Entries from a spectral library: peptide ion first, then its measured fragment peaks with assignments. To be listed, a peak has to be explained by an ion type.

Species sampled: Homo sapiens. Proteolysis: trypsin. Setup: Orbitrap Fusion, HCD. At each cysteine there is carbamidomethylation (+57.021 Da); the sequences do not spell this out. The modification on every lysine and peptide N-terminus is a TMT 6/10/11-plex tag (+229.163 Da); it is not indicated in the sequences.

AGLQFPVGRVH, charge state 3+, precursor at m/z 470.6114
110.071(0.07) [Imm-H], 112.087(0.02) [Imm-R-NH3], 120.080(1.00) [Imm-F], 156.076(0.15) [y1+]
169.133(0.11) [internal PV-CO], 197.128(0.04) [internal PV], 214.129(0.02) [internal GR], 230.170(0.06) [cleaved tag]
255.145(0.04) [y2+], 273.212(0.02) [a1+], 301.207(0.05) [b1+], 313.198(0.03) [internal VGR]
330.233(0.02) [a2+], 332.697(0.09) [y6++], 358.228(0.39) [b2+], 410.250(0.10) [internal PVGR]
443.317(0.25) [a3+], 451.240(0.05) [y4-NH3+], 468.267(0.19) [y4+], 509.318(0.03) [internal PVGRV]
550.308(0.03) [y5-NH3+], 567.335(0.25) [y5+], 571.375(0.16) [a4+], 599.370(0.46) [b4+]
647.361(0.05) [y6-NH3+], 664.387(0.57) [y6+], 718.443(0.04) [a5+], 729.411(0.01) [b5-NH3+]
746.438(0.04) [b5+], 811.455(0.06) [y7+]
Confidence in the match: very strong, 99%